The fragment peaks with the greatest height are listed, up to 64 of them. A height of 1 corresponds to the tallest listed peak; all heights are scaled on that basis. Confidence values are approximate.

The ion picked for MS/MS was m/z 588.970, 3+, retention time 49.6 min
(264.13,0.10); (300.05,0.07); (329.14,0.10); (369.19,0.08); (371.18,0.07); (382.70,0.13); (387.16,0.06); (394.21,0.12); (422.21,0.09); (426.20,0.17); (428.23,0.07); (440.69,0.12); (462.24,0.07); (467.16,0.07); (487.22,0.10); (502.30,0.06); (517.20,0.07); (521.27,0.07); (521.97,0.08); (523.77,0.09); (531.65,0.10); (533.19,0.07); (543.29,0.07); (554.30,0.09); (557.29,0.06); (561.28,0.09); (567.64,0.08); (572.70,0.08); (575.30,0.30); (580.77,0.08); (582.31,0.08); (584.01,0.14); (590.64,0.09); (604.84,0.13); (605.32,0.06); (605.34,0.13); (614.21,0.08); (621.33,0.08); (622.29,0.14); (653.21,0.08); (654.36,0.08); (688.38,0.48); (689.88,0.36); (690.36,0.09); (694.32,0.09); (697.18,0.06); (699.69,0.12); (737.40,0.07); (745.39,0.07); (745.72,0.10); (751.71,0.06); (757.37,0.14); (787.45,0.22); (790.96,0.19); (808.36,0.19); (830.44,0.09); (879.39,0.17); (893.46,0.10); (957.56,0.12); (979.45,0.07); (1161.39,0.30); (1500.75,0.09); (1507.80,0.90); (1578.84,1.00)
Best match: DAAEAVHNAVVLEEVAK [99%]
Mods: none; Matched intensity: 48%; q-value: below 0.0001
Fragment assignments: 557.29 is y5-H2O, 575.30 is y5, 604.84 is y11++, 605.34 is y11++ 13C, 654.36 is y12++, 688.38 is y6, 689.88 is y13++, 694.32 is b7, 745.39 is y14-H2O++, 787.45 is y7, 808.36 is b8, 879.39 is b9, 957.56 is y9, 1507.80 is y14, 1578.84 is y15

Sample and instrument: enzyme=trypsin.